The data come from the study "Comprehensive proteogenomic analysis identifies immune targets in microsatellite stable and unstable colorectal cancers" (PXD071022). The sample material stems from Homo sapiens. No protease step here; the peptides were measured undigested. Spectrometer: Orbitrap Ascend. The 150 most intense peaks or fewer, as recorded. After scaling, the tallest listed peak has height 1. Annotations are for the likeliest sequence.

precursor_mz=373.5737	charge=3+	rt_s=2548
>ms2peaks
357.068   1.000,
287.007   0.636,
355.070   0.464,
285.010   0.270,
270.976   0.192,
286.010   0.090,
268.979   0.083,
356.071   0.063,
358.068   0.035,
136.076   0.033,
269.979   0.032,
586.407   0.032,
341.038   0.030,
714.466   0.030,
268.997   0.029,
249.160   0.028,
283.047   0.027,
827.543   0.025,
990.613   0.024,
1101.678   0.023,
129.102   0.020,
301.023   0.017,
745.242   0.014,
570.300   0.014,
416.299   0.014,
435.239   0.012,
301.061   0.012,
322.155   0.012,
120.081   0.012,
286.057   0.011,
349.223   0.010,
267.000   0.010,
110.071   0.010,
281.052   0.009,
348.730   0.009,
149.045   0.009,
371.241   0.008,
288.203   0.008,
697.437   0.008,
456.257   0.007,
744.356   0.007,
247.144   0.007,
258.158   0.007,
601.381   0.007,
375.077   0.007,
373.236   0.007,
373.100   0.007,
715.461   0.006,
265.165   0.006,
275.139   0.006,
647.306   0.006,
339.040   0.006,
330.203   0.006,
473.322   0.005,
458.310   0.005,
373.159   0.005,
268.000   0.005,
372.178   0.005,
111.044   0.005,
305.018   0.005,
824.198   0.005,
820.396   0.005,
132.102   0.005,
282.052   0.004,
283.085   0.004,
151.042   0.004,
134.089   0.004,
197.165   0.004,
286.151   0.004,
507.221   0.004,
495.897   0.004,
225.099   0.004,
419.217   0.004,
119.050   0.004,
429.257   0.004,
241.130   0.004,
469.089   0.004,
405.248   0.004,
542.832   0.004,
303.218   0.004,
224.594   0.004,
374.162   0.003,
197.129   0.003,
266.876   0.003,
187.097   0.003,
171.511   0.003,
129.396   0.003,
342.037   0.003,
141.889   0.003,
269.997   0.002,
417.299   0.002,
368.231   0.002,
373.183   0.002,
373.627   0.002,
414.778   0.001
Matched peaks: 132.102 y1, 288.203 y2, 416.299 y3, 586.407 y5, 714.466 y6, 827.543 y7, 990.613 y8, 405.248 b3, 697.437 y6-17, 349.223 y6-17^2, 275.139 b2-17, 136.076 imm. Y, 417.299 y3 M+1
Best match: KYIQGLKRL
Match confidence: highly likely
Elemental formula: C52H91N15O12
Error: +1.9 ppm
Share of listed intensity explained: 6%
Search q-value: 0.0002
Protein: Pre-mRNA-splicing factor 18 (PRPF18, Q99633)
Taxon: Homo sapiens
Measured neutral mass: 1117.699 Da